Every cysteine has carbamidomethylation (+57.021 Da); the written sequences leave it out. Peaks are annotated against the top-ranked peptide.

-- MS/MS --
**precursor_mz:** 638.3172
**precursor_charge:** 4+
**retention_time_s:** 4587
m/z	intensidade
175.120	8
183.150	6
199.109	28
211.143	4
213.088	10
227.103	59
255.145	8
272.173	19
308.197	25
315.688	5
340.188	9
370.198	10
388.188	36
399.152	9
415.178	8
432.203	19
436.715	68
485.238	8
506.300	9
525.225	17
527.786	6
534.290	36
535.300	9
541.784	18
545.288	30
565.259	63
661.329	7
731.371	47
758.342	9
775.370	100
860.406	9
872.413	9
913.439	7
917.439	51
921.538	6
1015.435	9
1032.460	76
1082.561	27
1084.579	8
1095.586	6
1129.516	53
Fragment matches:
y1: 175.120
y2: 272.173
y3: 432.203
y4: 545.288
y5: 731.371
y6: 860.406
y7: 917.439
y8: 1032.460
y9: 1129.516
y9^2: 565.259
b5: 661.329
b6: 775.370
b6^2: 388.188
b7: 872.413
b7^2: 436.715
b8^2: 485.238
b9: 1082.561
b9^2: 541.784
y2-17: 255.145
y3-17: 415.178
y8-17: 1015.435
b3-18: 370.198
b6-17: 758.342
int PL-28: 183.150
int PE-28: 199.109
int PL: 211.143
int PN[+0.9840]: 213.088
int PE: 227.103
int PPL: 308.197
int LPE: 340.188
int PN[+0.9840]GE: 399.152
int HCLN: 525.225
int PPLPE: 534.290
Suggested sequence: HIHCLNPPLPEIPN[+0.9840]GEWLCPR (70%) or HLHCLNPPLPEIPN[+0.9840]GEWLCPR (25%)
The sequence fits with Ile and with Leu.
Measured neutral mass: 2549.240 Da

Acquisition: Sample: Homo sapiens. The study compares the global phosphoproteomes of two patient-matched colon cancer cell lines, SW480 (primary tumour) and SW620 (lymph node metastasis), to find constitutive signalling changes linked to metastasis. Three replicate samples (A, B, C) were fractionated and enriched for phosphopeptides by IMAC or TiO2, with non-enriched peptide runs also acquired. Sample details: material: cultured colon cancer cells; method: Q Exactive LC-MS/MS. The fragmentation method was HCD.